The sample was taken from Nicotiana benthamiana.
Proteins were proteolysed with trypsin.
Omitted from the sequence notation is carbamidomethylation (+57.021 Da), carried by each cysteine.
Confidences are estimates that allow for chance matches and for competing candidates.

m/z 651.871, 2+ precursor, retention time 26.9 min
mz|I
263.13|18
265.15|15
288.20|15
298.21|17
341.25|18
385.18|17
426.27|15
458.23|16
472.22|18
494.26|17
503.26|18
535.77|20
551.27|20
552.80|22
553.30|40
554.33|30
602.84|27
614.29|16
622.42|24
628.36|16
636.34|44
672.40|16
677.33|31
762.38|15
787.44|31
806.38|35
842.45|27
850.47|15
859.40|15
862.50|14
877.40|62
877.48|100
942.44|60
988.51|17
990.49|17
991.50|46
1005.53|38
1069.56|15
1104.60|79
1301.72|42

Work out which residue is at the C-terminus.
Residue: lysine (K).

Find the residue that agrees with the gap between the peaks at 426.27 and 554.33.
The residue mass of glutamine (Q) is 128.06, which matches the gap of 128.06.

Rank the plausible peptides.
VVVQQLNFVEK
Conf.: 0.99

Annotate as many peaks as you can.
  877.48 y7
  1104.60 y9
  636.34 y5
  1005.53 y8
  554.33 b5
  552.80 y9²⁺
  503.26 internal QLNF
  298.21 b3
  494.26 y8-H2O²⁺
  988.51 y8-NH3
  426.27 b4

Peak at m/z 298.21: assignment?
The peak at m/z 298.21 belongs to b3, i.e. the first 3 residues (VVV), charge 1+.

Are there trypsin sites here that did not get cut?
No missed cleavages.